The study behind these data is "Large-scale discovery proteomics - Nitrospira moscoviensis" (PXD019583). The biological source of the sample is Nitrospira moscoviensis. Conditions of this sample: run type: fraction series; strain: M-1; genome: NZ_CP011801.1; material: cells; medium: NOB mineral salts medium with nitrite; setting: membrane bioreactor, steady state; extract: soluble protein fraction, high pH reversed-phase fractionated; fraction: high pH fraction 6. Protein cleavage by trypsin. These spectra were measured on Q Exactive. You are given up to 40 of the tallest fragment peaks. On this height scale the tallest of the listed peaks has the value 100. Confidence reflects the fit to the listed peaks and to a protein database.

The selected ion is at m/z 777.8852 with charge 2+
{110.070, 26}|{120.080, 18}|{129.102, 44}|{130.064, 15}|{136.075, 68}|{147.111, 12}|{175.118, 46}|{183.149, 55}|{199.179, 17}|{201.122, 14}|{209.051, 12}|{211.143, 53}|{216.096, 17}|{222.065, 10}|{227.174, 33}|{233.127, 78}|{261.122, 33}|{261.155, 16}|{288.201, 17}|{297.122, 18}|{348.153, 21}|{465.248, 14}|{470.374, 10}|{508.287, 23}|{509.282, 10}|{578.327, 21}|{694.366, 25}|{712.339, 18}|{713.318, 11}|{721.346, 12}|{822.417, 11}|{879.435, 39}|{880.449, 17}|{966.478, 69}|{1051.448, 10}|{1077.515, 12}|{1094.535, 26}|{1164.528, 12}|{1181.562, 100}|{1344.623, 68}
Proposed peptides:
1. LPYSQSGQWGYLR, secure, 99%
Elemental formula: C72H103N19O20
Share of listed intensity explained: 71%
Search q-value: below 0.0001
Source protein: Plastocyanin-like domain-containing protein (NITMOv2_3660, A0A0K2GHG0)
Species: Nitrospira moscoviensis
Neutral mass: 1553.756 Da
Order not shown by the fragments: G10-Y11
Explained peaks: [(136.075, "imm Y"), (175.118, "y1"), (183.149, "a2"), (211.143, "b2"), (216.096, "internal SQ"), (233.127, "internal PY-CO"), (261.122, "internal PY"), (288.201, "y2"), (348.153, "internal PYS"), (508.287, "y4"), (694.366, "y5"), (712.339, "y12-H2O^2"), (721.346, "y12^2"), (822.417, "y6"), (879.435, "y7"), (966.478, "y8"), (1077.515, "y9-NH3"), (1094.535, "y9"), (1164.528, "y10-NH3"), (1181.562, "y10"), (1344.623, "y11")]